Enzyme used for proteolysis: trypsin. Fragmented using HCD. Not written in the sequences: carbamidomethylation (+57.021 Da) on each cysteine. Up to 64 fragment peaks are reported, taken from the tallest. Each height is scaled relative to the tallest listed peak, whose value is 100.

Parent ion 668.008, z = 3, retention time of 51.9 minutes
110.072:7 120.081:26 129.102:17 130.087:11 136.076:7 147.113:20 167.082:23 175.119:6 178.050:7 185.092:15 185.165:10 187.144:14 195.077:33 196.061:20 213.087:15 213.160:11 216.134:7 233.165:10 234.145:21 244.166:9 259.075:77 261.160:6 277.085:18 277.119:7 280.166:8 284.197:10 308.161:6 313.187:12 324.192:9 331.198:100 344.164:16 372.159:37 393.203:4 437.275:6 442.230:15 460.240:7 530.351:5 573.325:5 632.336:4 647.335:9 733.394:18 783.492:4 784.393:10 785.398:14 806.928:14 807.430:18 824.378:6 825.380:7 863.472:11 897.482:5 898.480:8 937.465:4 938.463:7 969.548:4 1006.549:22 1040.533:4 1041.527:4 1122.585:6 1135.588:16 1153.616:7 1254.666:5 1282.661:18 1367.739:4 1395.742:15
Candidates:
  EM[+15.9949]LFEGGPRPWILEPSK	99%
Modifications: oxidation on M2; Theoretical neutral mass: 2001.0030 Da; Protein: Nuclear pore membrane glycoprotein 210 (NUP210, Q8TEM1); Position in protein: 661-677; Order not fixed by the main ion series: E1-M2, E5-R9, P10-I12
Marked peaks: y1 (147.113); y2 (234.145); y3 (331.198); y4 (460.240); y5 (573.325); y8 (969.548); y13(2+) (733.394); y14(2+) (806.928); y15(2+) (863.472); b2 (277.085); y1-18 (129.102); y1-17 (130.087); y2-18 (216.134); y3-18 (313.187); y4-18 (442.230); b2-64 (213.087); b2-18 (259.075); b3-18 (372.159); int. PS-18 (167.082); int. PS (185.092); int. LF-28 (233.165); int. LF (261.160); int. FE (277.119); imm. F (120.081); y14(2+) isotope (807.430)